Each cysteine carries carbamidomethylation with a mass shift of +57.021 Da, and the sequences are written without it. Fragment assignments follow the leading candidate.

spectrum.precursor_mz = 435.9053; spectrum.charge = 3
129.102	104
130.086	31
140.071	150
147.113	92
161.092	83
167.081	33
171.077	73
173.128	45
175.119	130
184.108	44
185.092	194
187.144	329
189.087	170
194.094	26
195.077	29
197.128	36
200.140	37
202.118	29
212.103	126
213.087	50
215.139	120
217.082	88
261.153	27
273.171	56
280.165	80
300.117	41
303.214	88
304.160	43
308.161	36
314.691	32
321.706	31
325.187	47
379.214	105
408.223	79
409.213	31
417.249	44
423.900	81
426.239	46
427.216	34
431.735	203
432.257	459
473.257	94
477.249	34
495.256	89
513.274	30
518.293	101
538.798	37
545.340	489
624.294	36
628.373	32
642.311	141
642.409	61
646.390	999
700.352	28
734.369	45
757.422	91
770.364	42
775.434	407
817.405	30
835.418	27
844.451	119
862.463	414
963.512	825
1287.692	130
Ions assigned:
y1 +K	147.113
y2 +R	303.214
y3 +E	432.257
y4 +I	545.340
y4^2	273.171
y5 +T	646.390
y6 +E	775.434
y7 +S	862.463
y7^2	431.735
y8 +T	963.512
y9^2 +I	538.798
y1-18	129.102
y1-17	130.086
y5-18	628.373
y5-18^2	314.691
y6-18	757.422
y6-18^2	379.214
y7-18	844.451
y8-18^2	473.257
b2-18	212.103
b2-17	213.087
b3-18	325.187
b4-18	426.239
b4-17	427.216
b6-18	642.311
a2	202.118
int(TS-28)	161.092
int(TS-18)	171.077
int(TI-28)	187.144
int(TS)	189.087
int(TI-18)	197.128
int(TI)	215.139
int(SE)	217.082
Proposed sequence: QTITSETIERK
P(correct): 99%
Modifications: none
Theoretical neutral mass: 1304.6936 Da
Share of listed intensity explained: 77%
Backbone bonds with an ion: 9 of 10
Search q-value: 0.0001
Observed mass: 1304.694 Da
Residues the ladder does not order: Q1-T2

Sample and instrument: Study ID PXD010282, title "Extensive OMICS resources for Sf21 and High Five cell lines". The study's record names Spodoptera frugiperda and Trichoplusia ni. Sample conditions: strain: High Five; material: cells; extract: tryptic peptides, high pH reversed-phase prefractionated; method: MaxQuant Andromeda peak list, HCD FTMS. Proteolysis: trypsin. These are deconvoluted peaks, so an ion of higher charge, the precursor included, can appear at its 1+ m/z.